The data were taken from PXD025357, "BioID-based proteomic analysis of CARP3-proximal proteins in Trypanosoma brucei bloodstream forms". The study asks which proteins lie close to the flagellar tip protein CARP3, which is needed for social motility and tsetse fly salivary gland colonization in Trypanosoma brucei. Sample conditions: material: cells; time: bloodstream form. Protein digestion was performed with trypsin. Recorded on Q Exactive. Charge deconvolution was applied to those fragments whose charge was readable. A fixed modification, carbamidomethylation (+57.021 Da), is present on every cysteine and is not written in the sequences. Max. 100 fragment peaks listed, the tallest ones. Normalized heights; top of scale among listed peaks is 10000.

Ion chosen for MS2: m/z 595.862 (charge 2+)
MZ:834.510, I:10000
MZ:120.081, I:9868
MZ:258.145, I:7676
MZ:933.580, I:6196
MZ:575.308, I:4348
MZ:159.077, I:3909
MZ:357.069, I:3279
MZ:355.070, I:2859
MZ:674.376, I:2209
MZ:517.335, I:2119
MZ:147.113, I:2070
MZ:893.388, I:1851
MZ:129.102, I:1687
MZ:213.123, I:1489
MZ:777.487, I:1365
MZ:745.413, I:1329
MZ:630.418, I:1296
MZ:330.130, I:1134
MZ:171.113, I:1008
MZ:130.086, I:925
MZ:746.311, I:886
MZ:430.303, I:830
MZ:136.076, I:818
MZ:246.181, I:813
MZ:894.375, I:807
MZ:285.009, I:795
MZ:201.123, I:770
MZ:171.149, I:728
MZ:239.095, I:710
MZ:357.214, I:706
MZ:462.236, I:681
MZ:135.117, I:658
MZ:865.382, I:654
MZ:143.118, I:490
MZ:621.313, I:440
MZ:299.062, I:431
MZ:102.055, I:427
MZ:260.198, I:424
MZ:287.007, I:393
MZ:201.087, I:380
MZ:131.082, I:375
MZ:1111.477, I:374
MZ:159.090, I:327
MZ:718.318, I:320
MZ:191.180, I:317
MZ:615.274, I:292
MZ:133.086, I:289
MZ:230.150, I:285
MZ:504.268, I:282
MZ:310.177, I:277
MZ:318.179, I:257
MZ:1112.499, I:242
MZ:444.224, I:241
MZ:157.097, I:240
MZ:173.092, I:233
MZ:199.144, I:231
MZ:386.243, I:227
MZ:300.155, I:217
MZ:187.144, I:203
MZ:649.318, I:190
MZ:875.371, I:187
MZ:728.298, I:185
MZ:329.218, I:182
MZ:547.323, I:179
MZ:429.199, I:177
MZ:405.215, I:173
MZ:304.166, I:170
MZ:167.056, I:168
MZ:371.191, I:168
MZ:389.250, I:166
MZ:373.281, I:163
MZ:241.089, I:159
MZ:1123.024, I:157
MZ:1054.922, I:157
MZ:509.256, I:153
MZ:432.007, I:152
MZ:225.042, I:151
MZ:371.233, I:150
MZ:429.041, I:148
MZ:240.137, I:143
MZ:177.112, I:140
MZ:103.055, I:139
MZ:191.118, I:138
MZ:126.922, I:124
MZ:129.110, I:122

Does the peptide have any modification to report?
No modification to report.

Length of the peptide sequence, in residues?
12 residues long.

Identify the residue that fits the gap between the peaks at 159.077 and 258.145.
The residue mass of valine (V) is 99.068, which matches the gap of 99.068.

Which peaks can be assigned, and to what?
| m/z | ion |
|---|---|
| 147.11 | y1 |
| 260.20 | y2 |
| 373.28 | y3 |
| 430.30 | y4 |
| 517.34 | y5 |
| 630.42 | y6 |
| 777.49 | y7 |
| 389.25 | y7++ |
| 834.51 | y8 |
| 933.58 | y9 |
| 159.08 | b2 |
| 258.15 | b3 |
| 357.21 | b4 |
| 129.10 | y1-H2O |
| 130.09 | y1-NH3 |
| 240.14 | b3-H2O |
| 131.08 | a2 |
| 230.15 | a3 |
| 329.22 | a4 |
| 143.12 | int. GL-CO |
| 157.10 | int. GV |
| 171.11 | int. GL |
| 171.15 | int. VV-CO |
| 199.14 | int. VV |
| 201.12 | int. IS |
| 304.17 | int. VGF |
| 318.18 | int. GFI |
| 371.23 | int. ISGL |
| 405.22 | int. GFIS |
| 120.08 | immonium F |

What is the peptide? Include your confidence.
  TGVVGFISGLLK - very strong, 99%

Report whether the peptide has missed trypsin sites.
No, none.

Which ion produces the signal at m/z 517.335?
Ion: y5. m/z: 517.335. Corresponds to the last 5 residues (SGLLK), charge 1+.

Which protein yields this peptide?
Pru domain-containing protein (Tb09.244.2850, Q38D00), residues 236 to 247.